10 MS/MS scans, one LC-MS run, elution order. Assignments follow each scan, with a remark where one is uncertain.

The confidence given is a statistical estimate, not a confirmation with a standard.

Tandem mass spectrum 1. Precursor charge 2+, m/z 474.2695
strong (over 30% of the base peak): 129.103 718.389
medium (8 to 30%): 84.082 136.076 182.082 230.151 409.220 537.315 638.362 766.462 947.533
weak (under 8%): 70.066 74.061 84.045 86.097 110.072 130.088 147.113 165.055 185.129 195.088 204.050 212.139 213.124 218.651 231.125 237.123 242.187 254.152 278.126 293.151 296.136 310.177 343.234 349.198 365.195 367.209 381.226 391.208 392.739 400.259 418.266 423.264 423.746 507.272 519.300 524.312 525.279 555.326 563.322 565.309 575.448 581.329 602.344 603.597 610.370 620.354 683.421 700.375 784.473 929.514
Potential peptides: {"TKHGTLKY": "99%"}
Matched intensity: 53% | Bond coverage: 7 of 7 | Order not shown by the fragments: none
Peak annotations:
* 74.061 = a1
* 84.082 = immonium K-NH3
* 86.097 = immonium L/I
* 110.072 = immonium H
* 136.076 = immonium Y
* 182.082 = y1
* 212.139 = b2-H2O
* 213.124 = b2-NH3
* 230.151 = b2
* 278.126 = internal HGT-H2O
* 293.151 = y2-NH3
* 296.136 = internal HGT
* 310.177 = y2
* 343.234 = internal TLK
* 349.198 = b3-H2O
* 367.209 = b3
* 400.259 = internal GTLK
* 409.220 = internal HGTL
* 423.264 = y3
* 423.746 = y7²⁺
* 507.272 = b5-H2O
* 524.312 = y4
* 525.279 = b5
* 563.322 = y5-H2O
* 581.329 = y5
* 610.370 = a6
* 620.354 = b6-H2O
* 638.362 = b6
* 700.375 = y6-H2O
* 718.389 = y6
* 766.462 = b7
* 947.533 = p

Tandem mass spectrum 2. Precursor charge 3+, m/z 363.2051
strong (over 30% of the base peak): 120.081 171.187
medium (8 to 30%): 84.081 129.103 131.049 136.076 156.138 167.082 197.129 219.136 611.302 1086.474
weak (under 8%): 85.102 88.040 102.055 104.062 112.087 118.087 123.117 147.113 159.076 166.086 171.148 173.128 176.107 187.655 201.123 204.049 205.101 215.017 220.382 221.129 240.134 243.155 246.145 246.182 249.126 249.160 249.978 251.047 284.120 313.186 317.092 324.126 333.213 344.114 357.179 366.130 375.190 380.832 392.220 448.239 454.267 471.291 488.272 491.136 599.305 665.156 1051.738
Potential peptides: no peptide assigned

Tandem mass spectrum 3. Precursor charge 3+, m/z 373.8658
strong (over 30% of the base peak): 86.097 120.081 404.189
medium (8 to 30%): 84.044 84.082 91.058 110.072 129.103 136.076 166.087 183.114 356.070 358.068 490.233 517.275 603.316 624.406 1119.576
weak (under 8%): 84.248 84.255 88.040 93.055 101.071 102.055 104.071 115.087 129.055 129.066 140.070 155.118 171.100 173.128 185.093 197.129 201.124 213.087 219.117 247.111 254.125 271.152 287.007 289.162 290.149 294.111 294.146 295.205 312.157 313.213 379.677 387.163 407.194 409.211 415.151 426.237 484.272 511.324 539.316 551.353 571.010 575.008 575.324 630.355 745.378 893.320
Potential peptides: not identified

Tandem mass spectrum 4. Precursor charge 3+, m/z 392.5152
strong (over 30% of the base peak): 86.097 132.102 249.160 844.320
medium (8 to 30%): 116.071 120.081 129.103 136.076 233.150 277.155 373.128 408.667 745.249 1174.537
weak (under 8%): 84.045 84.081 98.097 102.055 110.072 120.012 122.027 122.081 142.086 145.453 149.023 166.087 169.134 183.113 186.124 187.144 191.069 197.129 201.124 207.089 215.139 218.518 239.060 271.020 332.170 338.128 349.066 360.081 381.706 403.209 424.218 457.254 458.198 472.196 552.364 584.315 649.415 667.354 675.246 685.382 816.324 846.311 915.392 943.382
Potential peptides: unidentified

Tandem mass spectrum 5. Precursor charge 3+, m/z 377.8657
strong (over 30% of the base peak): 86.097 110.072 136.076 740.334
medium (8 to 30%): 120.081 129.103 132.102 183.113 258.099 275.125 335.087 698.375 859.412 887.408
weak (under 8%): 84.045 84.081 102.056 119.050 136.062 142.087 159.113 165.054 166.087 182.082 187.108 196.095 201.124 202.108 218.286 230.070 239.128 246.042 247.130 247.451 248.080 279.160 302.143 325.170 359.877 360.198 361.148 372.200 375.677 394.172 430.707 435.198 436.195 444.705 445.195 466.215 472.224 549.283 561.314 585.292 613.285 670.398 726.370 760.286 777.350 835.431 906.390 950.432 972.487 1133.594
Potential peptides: {"HHHGRDFLL": "80%"}
Peak annotations:
* 86.097 = immonium L/I
* 110.072 = immonium H
* 120.081 = immonium F
* 132.102 = y1
* 247.130 = a2
* 275.125 = b2
* 394.172 = b3-H2O
* 435.198 = b7-H2O²⁺
* 466.215 = internal HGRD
* 740.334 = b6
* 859.412 = a7
* 887.408 = b7

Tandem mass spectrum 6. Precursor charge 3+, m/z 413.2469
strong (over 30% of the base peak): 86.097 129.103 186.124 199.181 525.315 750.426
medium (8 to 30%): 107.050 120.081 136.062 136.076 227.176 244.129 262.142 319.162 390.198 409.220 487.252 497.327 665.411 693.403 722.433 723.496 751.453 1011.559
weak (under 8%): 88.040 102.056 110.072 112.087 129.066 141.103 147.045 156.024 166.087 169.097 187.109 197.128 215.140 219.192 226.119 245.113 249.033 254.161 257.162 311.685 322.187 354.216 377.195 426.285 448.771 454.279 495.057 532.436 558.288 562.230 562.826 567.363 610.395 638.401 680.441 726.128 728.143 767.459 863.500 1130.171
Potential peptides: {"LLPRSLAPAGKD": "98%"}
Matched intensity: 55% | Bond coverage: 8 of 11 | From protein: Pyrroline-5-carboxylate reductase 1, mitochondrial (PYCR1, P32322) | Organism: Homo sapiens | Order not shown by the fragments: P3-S5, K11-D12
Peak annotations:
* 86.097 = immonium L/I
* 88.040 = immonium D
* 112.087 = immonium R-NH3
* 129.066 = internal AG
* 141.103 = internal AP-CO
* 169.097 = internal AP
* 186.124 = internal GK
* 199.181 = a2
* 226.119 = internal PAG
* 227.176 = b2
* 244.129 = y5²⁺
* 245.113 = y2-NH3
* 254.161 = internal PR
* 257.162 = internal AGK
* 262.142 = y2
* 319.162 = y3
* 354.216 = internal PAGK
* 390.198 = y4
* 454.279 = internal LPRS
* 487.252 = y5
* 525.315 = internal PRSLA
* 558.288 = y6
* 562.826 = y11²⁺
* 567.363 = b5
* 680.441 = b6
* 1011.559 = y10

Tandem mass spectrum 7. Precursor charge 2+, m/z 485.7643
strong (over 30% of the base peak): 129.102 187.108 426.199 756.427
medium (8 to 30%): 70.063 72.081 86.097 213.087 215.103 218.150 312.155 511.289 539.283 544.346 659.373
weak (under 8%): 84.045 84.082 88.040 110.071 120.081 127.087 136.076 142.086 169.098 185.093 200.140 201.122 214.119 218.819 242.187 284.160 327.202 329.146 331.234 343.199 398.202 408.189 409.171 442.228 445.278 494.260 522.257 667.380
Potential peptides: {"DVNLPKADV": "70%"}
Peak annotations:
* 72.081 = immonium V
* 84.082 = immonium K-NH3
* 86.097 = immonium L/I
* 88.040 = a1
* 187.108 = a2
* 200.140 = internal KA
* 214.119 = internal VN
* 215.103 = b2
* 327.202 = internal VNL
* 329.146 = b3
* 442.228 = b4
* 511.289 = y5-H2O
* 522.257 = b5-NH3
* 539.283 = b5
* 667.380 = b6
* 756.427 = y7

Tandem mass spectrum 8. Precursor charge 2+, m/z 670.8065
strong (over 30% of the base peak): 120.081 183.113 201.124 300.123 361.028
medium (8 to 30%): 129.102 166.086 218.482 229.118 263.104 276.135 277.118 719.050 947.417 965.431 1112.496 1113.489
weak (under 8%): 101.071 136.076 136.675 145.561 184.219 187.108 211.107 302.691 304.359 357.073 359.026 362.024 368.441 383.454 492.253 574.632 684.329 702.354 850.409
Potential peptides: no confident match

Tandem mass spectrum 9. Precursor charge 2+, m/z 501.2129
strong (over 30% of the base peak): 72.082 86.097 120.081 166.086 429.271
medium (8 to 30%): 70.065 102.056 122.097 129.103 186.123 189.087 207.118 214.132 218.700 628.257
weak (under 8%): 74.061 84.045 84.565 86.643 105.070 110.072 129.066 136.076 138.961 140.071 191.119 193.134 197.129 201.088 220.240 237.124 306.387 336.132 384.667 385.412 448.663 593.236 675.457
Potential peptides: unidentified

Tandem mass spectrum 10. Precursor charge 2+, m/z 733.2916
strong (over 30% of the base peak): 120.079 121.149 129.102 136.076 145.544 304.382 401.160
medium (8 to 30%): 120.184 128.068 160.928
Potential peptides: no confident match

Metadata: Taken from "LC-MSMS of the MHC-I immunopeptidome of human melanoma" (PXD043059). Species sampled: Homo sapiens. Experimental condition: extract: MHC class I immunoprecipitated peptides. The experiment did not involve protease digestion of the sample. Spectrometer: orbitrap.